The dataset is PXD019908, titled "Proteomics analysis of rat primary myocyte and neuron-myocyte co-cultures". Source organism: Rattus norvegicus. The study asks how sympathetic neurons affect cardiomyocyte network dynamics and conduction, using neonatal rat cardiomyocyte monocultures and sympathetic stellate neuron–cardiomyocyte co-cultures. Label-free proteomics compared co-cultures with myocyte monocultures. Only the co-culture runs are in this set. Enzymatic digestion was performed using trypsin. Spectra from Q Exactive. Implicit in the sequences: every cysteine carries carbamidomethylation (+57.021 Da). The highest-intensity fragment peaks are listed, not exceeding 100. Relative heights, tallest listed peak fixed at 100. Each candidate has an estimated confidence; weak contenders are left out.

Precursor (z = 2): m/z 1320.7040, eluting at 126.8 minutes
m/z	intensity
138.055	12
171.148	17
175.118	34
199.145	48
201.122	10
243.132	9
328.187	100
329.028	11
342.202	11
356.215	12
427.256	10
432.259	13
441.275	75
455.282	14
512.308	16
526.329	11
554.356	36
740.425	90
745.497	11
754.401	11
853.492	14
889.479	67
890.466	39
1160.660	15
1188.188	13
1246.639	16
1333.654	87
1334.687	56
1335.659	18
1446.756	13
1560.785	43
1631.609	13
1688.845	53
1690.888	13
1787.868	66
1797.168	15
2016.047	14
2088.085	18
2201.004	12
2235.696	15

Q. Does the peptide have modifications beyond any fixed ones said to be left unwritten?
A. No modifications to list.

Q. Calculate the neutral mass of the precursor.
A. Result 2639.393 Da; calc: (m/z − 1.00728) × 2.

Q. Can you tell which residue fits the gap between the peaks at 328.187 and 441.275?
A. The match is leucine or isoleucine (L/I): gap 113.088, residue mass 113.084.

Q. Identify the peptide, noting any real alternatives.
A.
#1 VVELLADIVQNISLEDSQIEKER (confidence 99%)

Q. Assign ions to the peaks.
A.
- 171.15: a2
- 175.12: y1
- 199.15: b2
- 328.19: b3
- 342.20: int VEL
- 427.26: int ELLA
- 432.26: y3
- 441.28: b4
- 554.36: b5
- 740.43: b7
- 853.49: b8
- 889.48: y7
- 1246.64: y10
- 1333.65: y11
- 1446.76: y12
- 1560.79: y13
- 1688.85: y14
- 2016.05: y17

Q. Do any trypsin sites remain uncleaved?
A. Number missed: 1, directly after K21.

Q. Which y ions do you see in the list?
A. y1, y3, y7, y10, y11, y12, y13, y14 and y17.